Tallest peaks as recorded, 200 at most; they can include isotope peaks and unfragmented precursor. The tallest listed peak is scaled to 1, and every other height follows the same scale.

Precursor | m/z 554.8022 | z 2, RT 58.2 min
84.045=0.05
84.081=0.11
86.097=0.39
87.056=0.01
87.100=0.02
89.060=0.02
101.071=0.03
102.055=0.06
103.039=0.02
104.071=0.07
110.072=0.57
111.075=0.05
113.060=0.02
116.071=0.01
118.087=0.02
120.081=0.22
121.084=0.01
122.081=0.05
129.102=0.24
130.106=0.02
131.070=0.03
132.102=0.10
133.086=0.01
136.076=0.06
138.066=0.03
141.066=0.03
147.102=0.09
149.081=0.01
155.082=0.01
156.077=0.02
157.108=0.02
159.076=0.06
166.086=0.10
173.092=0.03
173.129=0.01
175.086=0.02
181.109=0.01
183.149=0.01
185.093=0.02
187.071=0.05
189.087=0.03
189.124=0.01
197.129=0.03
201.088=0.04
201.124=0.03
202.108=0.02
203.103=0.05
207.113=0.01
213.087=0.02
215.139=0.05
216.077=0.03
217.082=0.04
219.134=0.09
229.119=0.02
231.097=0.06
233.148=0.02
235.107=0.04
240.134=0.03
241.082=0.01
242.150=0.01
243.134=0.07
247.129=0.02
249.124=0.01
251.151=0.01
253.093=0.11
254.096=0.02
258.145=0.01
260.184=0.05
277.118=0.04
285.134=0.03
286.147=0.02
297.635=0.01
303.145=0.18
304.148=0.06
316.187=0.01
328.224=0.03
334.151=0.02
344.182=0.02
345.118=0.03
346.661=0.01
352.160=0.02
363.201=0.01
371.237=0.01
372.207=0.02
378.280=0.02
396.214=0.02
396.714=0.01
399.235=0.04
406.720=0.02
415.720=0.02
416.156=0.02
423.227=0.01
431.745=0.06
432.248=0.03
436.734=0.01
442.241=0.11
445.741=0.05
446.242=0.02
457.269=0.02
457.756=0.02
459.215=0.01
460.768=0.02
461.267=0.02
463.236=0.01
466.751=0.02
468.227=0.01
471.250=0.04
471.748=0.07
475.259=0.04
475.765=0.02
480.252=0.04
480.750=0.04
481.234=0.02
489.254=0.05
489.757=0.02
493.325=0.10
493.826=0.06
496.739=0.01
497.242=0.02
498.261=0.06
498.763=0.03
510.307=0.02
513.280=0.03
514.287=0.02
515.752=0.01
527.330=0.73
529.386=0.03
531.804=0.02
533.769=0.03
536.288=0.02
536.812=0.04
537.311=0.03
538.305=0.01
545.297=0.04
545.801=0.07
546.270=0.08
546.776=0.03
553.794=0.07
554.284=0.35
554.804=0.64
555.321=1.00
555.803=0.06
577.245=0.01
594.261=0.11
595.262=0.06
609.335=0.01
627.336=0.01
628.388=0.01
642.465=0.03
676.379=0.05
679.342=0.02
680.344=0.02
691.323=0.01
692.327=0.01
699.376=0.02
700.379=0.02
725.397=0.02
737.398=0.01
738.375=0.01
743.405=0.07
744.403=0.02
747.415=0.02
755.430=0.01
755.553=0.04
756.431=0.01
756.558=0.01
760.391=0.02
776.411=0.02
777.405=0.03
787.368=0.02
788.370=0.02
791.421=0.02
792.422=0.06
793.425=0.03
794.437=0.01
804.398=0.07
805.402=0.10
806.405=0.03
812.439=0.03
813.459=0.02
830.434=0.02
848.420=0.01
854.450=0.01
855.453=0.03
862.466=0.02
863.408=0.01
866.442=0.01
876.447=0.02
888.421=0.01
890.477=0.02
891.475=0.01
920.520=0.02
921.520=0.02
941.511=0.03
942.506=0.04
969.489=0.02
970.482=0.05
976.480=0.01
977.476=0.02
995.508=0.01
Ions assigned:
- 132.102: y1
- 219.134: y2
- 481.234: y4
- 286.147: b2
- 399.235: b3
- 527.330: b4
- 743.405: b6
- 372.207: b6++
- 890.477: b7
- 445.741: b7++
- 489.254: b8++
- 201.124: y2-H2O
- 510.307: b4-NH3
- 725.397: b6-H2O
- 363.201: b6-H2O++
- 436.734: b7-H2O++
- 480.252: b8-H2O++
- 371.237: a3
- 545.801: parent-H2O++
- 554.804: parent++
- 84.045: E-H2O immonium
- 84.081: K-NH3 immonium
- 86.097: L/I immonium
- 102.055: E immonium
- 120.081: F immonium
- 87.100: L/I immonium iso1
- 121.084: F immonium iso1
- 446.242: b7++ iso1
- 480.750: b8-H2O++ iso1
- 489.757: b8++ iso1
- 744.403: b6 iso1
- 891.475: b7 iso1
Interpretation: REIKTDFSL
Confidence in the match: 0.98
Competing matches: none
Modified residues: none | Formula: C49H81N13O16 | Precursor mass error: -2.3 ppm | Matched intensity: 30% | Bonds covered: 7 of 8 | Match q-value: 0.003 | Observed mass: 1107.590 Da | Residues the ladder does not order: R1-E2
Looks chimeric with: HDVQNPLHF, 2+, precursor 553.77. Ions: y1 166.086, b2 253.093, y2 303.145, b3 352.160, y4 513.280, b5 594.261, b7 804.398, y7 854.450

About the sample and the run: The sample comes from Homo sapiens. Recorded for this sample: strain: HMy2.C1R transfected with HLA-B*40:02; material: B lymphoblastoid cells; extract: HLA class I-bound peptides (W6/32 immunoaffinity, acid elution). Keep in mind that nobody digested this sample with a protease before measuring it. Acquired on Q Exactive with HCD.